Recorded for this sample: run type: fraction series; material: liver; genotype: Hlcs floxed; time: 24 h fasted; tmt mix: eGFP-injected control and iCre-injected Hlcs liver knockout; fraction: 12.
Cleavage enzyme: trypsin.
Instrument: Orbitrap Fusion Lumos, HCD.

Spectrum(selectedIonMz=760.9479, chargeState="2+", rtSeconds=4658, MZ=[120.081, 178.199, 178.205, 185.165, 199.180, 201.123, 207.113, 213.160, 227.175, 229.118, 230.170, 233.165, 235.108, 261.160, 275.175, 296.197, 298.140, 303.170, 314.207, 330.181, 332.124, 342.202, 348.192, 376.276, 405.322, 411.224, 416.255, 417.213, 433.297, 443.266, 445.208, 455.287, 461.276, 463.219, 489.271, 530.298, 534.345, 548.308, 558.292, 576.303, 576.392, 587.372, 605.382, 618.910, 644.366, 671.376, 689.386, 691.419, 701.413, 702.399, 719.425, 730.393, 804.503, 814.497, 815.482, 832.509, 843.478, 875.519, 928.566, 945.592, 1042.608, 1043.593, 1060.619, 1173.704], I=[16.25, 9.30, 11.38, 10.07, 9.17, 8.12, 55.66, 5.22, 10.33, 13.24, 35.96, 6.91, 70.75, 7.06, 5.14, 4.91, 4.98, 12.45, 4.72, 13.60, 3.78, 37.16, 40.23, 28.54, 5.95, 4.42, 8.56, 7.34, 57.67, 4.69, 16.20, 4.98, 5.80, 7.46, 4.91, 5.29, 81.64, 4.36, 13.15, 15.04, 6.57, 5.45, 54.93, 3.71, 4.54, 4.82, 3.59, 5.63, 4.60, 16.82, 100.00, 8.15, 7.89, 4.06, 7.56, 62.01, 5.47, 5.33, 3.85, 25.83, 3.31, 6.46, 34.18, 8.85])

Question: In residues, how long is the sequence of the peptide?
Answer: The peptide is 12 residues long.

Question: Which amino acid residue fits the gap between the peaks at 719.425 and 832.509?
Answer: The difference is 113.084, which corresponds to leucine or isoleucine (L/I), residue mass 113.084.

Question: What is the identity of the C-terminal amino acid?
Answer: Residue: lysine (K).

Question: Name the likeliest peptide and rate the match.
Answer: {"SFLLDLLNATGK[TMT6plex]": "almost certain, 99%"}

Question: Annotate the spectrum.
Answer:
120.08: F immonium
199.18: internal-LL-CO
201.12: internal-LD-CO
207.11: a2
227.18: internal-LL
229.12: internal-LD
230.17: cleaved tag
233.17: internal-FL-CO
235.11: b2
261.16: internal-FL
330.18: b3-H2O
342.20: internal-LLD
348.19: b3
376.28: y1
433.30: y2
443.27: b4-H2O
455.29: internal-LLDL
461.28: b4
489.27: internal-FLLD
534.35: y3
548.31: a5
558.29: b5-H2O
576.30: b5
587.37: y4-H2O
605.38: y4
671.38: b6-H2O
689.39: b6
701.41: y5-H2O
702.40: y5-NH3
719.43: y5
814.50: y6-H2O
815.48: y6-NH3
832.51: y6
928.57: y7-NH3
945.59: y7
1042.61: y8-H2O
1043.59: y8-NH3
1060.62: y8
1173.70: y9

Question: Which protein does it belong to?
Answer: Putative ATP-dependent RNA helicase Pl10 (D1Pas1, P16381), residues 428 to 439; number of other genes with the same peptide: 2.

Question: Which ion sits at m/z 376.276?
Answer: mz=376.276; ion=y1; description=the last residue (K), charge 1+